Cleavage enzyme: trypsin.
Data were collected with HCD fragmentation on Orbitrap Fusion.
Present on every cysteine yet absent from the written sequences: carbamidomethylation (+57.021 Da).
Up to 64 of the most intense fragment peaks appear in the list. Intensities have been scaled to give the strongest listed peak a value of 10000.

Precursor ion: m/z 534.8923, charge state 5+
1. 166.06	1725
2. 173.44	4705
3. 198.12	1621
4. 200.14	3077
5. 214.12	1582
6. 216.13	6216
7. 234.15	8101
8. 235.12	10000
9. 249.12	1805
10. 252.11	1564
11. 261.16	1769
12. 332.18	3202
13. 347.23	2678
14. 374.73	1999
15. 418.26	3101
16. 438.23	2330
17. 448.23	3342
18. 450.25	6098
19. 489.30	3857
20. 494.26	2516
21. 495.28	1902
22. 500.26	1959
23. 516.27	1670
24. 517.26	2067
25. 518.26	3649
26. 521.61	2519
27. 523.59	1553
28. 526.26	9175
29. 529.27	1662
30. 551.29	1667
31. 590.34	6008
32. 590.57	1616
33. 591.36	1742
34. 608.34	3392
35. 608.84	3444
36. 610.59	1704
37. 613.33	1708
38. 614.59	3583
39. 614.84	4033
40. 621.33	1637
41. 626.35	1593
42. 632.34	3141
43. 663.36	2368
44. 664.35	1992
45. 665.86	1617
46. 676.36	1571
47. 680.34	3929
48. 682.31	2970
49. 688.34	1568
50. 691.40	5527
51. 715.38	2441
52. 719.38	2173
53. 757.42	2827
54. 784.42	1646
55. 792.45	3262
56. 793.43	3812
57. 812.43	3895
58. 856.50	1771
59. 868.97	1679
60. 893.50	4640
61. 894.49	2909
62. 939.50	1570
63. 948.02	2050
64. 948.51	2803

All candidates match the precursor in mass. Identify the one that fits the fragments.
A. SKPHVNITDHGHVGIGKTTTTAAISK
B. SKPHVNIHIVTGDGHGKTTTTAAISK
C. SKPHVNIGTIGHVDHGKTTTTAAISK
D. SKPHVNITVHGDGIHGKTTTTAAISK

C
Totals of matched b and y ions: 13 for A, 14 for B, 20 for C and 15 for D.

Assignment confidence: confident
Ion assignments: 198.12 = b2-H2O, 214.12 = int. VN, 216.13 = b2, 234.15 = y2, 235.12 = int. PH, 332.18 = b6^2+, 347.23 = y3, 418.26 = y4, 448.23 = int. PHVN, 450.25 = b4, 489.30 = y5, 590.34 = y6, 608.34 = y12^2+, 608.84 = y12^2+ isotope, 613.33 = y18^3+, 621.33 = b12^2+, 632.34 = y19^3+, 663.36 = b6, 665.86 = y13^2+, 691.40 = y7, 715.38 = y14^2+, 719.38 = b14-H2O^2+, 792.45 = y8, 812.43 = y16^2+, 868.97 = y17^2+, 893.50 = y9, 939.50 = y19-NH3^2+